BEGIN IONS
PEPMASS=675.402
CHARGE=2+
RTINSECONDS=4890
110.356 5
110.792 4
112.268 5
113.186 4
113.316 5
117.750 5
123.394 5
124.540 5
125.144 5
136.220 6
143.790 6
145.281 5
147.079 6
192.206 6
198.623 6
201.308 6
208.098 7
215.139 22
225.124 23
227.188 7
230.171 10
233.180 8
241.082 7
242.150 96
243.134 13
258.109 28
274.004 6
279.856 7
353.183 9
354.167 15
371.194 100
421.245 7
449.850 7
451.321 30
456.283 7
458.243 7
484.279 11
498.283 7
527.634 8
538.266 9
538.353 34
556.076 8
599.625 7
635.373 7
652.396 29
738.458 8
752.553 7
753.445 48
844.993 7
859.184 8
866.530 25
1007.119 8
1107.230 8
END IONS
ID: LQEILTNSK(+304.21)
Match confidence: 99%
Modified residues: a TMTpro tag on K9 | Monoisotopic mass: 1348.7887 Da | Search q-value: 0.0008 | From protein: GRIP1-associated protein 1 (Gripap1, Q8VD04) | Protein positions: 597-605 | Species: Mus musculus | Neutral mass: 1348.789 Da | Stretches of unproven order: L1-Q2
Assigned peaks: 215.139 LT internal; 225.124 b2-NH3; 242.150 b2; 243.134 EI internal; 258.109 QE internal; 353.183 b3-H2O; 354.167 b3-NH3; 371.194 b3; 451.321 y1; 456.283 a4; 484.279 b4; 538.353 y2; 635.373 y3-NH3; 652.396 y3; 753.445 y4; 866.530 y5

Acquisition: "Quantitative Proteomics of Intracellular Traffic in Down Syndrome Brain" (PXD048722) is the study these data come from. This sample is of Mus musculus origin. Experimental condition: strain: Ts65Dn x B6C3F1 offspring; material: cerebral cortex synaptic fraction; extract: Triton-insoluble synaptic fraction. Proteolytic enzyme: trypsin. Which instrument? Orbitrap Fusion.